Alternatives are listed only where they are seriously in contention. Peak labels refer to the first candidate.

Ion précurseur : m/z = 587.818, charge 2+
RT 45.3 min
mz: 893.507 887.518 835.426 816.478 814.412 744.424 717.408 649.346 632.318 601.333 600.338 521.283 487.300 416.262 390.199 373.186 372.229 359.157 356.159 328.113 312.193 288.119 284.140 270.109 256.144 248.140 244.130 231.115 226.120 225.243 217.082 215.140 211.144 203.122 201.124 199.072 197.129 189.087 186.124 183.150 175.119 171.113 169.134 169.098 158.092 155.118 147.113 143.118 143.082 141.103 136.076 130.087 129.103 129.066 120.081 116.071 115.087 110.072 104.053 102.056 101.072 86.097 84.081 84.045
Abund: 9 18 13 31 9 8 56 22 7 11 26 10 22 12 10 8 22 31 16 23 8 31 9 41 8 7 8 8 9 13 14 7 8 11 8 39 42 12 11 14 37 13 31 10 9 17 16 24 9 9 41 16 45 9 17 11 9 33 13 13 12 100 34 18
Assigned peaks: 175.119 [y1], 416.262 [y4], 487.300 [y5], 717.408 [y7], 816.478 [y8], 887.518 [y9], 217.082 [b2], 288.119 [b3], 359.157 [b4], 158.092 [y1-NH3], 199.072 [b2-H2O], 270.109 [b3-H2O], 189.087 [a2], 226.120 [internal-TAA-H2O], 244.130 [internal-TAA], 86.097 [imm(L/I)], 104.053 [imm(M)]
Shortlist: {"DTAAVMVAAGLR": "confident"}
Modified residues: none
Molecular formula: C49H87N15O16S
Monoisotopic mass: 1173.6176 Da
Share of listed intensity explained: 40%
Cleavages seen: 7 of 11
From protein: Phospho-sugar mutase (OGH68_23005, A0ABY6ICX2)
Location: 105-116
Organism: Streptomyces peucetius
Residues whose order the peaks leave open: D1-T2, M6-V7, A9-L11

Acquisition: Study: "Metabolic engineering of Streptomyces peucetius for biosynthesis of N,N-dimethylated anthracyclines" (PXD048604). Source species: Streptomyces peucetius subsp. caesius. enzyme=trypsin. Run on Q Exactive HF, fragmented with HCD.